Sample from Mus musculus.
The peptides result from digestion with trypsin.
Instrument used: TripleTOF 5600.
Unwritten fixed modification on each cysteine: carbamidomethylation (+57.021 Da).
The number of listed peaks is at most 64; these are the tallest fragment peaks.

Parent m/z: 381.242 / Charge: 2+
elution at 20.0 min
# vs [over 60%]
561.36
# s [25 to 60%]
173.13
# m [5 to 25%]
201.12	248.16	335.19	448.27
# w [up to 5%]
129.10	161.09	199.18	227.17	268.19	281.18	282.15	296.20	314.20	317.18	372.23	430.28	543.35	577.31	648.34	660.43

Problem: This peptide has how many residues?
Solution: Number of residues: 7.

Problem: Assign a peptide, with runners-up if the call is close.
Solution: TVIISTK
Probability: 0.99

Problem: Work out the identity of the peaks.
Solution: 173.13 = a2+, 199.18 = internal II-CO, 201.12 = b2+, 227.17 = internal II, 248.16 = y2+, 314.20 = b3+, 317.18 = y3-H2O+, 335.19 = y3+, 448.27 = y4+, 543.35 = y5-H2O+, 561.36 = y5+, 660.43 = y6+

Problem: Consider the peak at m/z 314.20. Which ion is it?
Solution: m/z 314.20, ion b3+, the first 3 residues (TVI), charge 1+.

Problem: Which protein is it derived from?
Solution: Low-density lipoprotein receptor-related protein 2 (Lrp2, A2ARV4), residues 3359 to 3365 (other genes whose proteins hold it: 1).

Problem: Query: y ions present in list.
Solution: y2, y3, y4, y5 and y6.

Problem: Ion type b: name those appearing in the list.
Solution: b2 and b3.